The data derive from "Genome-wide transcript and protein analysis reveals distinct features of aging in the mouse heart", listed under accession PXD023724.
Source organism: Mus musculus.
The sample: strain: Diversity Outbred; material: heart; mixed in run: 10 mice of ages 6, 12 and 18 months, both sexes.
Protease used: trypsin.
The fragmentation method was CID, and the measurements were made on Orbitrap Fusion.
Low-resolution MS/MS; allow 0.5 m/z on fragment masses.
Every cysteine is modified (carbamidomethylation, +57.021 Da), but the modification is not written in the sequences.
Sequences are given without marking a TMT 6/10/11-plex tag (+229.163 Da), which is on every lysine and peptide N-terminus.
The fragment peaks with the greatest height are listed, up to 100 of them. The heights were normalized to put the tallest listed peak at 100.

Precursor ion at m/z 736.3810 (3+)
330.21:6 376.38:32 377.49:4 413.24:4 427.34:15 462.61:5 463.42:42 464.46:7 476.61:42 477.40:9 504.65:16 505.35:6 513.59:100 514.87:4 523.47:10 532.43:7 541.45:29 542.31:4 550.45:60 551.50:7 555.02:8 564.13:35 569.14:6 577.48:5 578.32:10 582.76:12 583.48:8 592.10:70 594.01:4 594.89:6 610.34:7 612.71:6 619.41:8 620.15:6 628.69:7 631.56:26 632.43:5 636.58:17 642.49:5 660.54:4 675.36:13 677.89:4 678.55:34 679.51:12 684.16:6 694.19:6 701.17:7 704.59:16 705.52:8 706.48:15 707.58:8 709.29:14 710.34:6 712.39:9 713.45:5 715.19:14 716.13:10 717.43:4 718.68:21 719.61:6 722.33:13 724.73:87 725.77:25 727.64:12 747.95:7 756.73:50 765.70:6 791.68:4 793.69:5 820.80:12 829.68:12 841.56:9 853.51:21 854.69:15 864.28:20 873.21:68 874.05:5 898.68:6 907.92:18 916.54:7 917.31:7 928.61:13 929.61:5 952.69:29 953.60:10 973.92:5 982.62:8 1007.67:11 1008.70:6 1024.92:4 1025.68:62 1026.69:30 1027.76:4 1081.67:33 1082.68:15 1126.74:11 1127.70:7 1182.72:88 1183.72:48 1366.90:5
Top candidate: SM(+15.99)LEFVETPSYQSSK (99%)
Modified residues: oxidation on M2
Molecular formula: C92[13C]8H157N19[15N]2O32S
Error: -1.0 ppm
Matched intensity: 62%
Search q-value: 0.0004
Taxon: Mus musculus
Observed mass: 2206.121 Da
Order not fixed by the main ion series: S1-L3
Fragment annotation:
513.59: y7(2+)
1182.72: b8
592.10: b8(2+)
873.21: b13(2+)
1025.68: y7
550.45: y3
756.73: b11-18(2+)
1183.72: b8 M+1
463.42: y2
564.13: y8(2+)
678.55: y4
1081.67: b7
376.38: y1
1026.69: y7 M+1
952.69: b6
541.45: b7(2+)
631.56: b9-18(2+)
853.51: b5
1082.68: b7 M+1
706.48: b4
928.61: y6
829.68: b12(2+)
679.51: y4 M+1
1007.67: y7-18
1126.74: y8
953.60: b6 M+1
841.56: y5
555.02: y8-18(2+)
619.41: y9-18(2+)
707.58: b4 M+1
916.54: b14(2+)
551.50: y3 M+1
1127.70: y8 M+1
1008.70: y7-18 M+1
577.48: b3
1366.90: b10
929.61: y6 M+1
660.54: y4-18
677.89: y10(2+)
377.49: y1 M+1